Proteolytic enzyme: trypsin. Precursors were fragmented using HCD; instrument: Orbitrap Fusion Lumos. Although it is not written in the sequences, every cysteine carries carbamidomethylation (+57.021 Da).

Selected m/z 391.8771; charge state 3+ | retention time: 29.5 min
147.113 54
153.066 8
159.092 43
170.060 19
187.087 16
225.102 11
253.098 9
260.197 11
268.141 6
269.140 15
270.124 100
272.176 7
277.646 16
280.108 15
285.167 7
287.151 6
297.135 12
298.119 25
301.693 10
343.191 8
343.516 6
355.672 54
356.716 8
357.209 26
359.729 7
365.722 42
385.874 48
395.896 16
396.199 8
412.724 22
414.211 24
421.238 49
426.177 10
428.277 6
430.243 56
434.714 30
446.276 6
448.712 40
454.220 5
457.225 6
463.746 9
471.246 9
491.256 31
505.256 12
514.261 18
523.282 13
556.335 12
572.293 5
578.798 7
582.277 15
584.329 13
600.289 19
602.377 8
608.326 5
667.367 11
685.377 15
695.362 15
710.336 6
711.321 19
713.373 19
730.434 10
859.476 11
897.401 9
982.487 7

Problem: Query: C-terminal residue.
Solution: K, lysine.

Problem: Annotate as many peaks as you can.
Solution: y1 at 147.113, y2 at 260.197, y3 at 446.276, y4 at 602.377, y4(2+) at 301.693, y5 at 730.434, y5(2+) at 365.722, y6 at 859.476, y6(2+) at 430.243, y7(2+) at 523.282, b7(2+) at 514.261, y5-NH3(2+) at 357.209, y6-H2O(2+) at 421.238, b2-H2O at 297.135, b2-NH3 at 298.119, b3-H2O at 426.177, b5-H2O at 710.336, b5-NH3 at 711.321, b5-H2O(2+) at 355.672, b6-NH3 at 897.401, b6-H2O(2+) at 448.712, b7-H2O(2+) at 505.256, a2 at 287.151, parent-H2O(3+) at 385.874, int QR at 285.167, int RW at 343.191, int EQR-H2O at 396.199, int EQR at 414.211, int QRW at 471.246, int QRWI at 584.329, int WEQR at 600.289, imm(W) at 159.092

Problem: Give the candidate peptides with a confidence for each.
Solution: {"QWEQRWIK": "99%"}

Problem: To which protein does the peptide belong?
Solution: Mediator of RNA polymerase II transcription subunit 16 (MED16, Q9Y2X0, Homo sapiens), residues 818 to 825 (other genes whose proteins hold it: 1).

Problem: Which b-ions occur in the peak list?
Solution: b7.

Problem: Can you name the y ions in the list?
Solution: y1, y2, y3, y4, y5, y6 and y7.

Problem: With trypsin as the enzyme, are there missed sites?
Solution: Missed sites: 1, after R5.